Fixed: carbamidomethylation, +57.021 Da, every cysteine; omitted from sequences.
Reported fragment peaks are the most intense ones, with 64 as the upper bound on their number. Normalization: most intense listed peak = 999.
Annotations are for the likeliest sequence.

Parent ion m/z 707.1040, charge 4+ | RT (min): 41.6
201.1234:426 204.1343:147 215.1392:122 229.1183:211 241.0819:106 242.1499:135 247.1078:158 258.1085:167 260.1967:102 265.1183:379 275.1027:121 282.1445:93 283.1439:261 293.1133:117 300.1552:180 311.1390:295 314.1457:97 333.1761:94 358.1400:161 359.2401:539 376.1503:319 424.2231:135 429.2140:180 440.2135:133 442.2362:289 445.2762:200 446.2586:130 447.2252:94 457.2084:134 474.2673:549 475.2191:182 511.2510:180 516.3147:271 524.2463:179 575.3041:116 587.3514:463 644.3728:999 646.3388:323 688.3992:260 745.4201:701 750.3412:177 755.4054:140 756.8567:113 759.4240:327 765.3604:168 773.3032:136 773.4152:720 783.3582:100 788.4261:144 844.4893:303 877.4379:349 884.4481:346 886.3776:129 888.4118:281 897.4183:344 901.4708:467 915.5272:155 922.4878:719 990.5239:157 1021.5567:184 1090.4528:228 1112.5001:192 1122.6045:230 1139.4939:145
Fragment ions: y3 +AIR at 359.2401, y4 +D at 474.2673, y5 +L at 587.3514, y6 +G at 644.3728, y7 +E at 773.4152, y8 +Q at 901.4708, b2 +EV at 229.1183, b3 +A at 300.1552, y7-H2O at 755.4054, y8-H2O^2 at 442.2362, b3-H2O at 282.1445, b5-H2O at 524.2463, b14-H2O^2 at 765.3604, b16-H2O^2 at 897.4183, a2 at 201.1234, internal ANQ at 314.1457
Top hit: EVANQIGTVHHEMTYTIQEGLDAIR - highly likely, 90%
PTMs: none
Formula: C121H193N35O41S
Error: +1.9 ppm
Explained intensity: 37%
Cleavages seen: 8 of 24
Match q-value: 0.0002
Organism: Aliivibrio salmonicida
Neutral mass: 2824.387 Da
Apparently also in the isolation window: EYTVYLAELEGK (2+), giving y2 at 204.1343, b2 at 293.1133, y3 at 333.1761, y4 at 446.2586, y5 at 575.3041, y6 at 646.3388, y7 at 759.4240, y8 at 922.4878, y9 at 1021.5567, y10 at 1122.6045

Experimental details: Species of origin: Aliivibrio salmonicida LFI1238. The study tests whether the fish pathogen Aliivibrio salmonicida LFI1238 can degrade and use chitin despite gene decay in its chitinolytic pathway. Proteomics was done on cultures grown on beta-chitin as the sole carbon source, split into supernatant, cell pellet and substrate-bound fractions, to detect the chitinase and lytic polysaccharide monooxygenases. Sample details: strain: LFI1238; medium: minimal medium with 1% beta-chitin as sole carbon source; time: mid-exponential phase. Digested with trypsin. Which instrument and fragmentation? Q Exactive and HCD.